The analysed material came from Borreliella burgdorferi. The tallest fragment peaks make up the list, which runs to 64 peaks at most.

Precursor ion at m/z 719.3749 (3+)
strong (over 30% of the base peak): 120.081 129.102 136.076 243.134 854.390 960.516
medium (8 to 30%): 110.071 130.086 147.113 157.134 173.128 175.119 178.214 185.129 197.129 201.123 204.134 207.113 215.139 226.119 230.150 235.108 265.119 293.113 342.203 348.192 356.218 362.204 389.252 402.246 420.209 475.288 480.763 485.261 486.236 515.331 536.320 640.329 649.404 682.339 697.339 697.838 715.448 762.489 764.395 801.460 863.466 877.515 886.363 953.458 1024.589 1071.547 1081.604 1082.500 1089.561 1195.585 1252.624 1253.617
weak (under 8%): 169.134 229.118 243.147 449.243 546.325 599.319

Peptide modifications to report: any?
Yes, it carries oxidation on M8.

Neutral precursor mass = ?
(m/z − 1.00728) × 3 = 2155.103 Da.

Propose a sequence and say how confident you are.
TKIDLNDM[+15.9949]QGFDILFNKK - 0.99

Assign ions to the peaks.
120.081  immonium F
129.102  y(1)-H2O
130.086  y(1)-NH3
147.113  y(1)
230.150  b(2)
389.252  y(3)
536.320  y(4)
649.404  y(5)
762.489  y(6)
877.515  y(7)
1024.589  y(8)
1081.604  y(9)

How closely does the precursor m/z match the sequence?
Theoretical m/z = 719.3734, thus error = +2.1 ppm.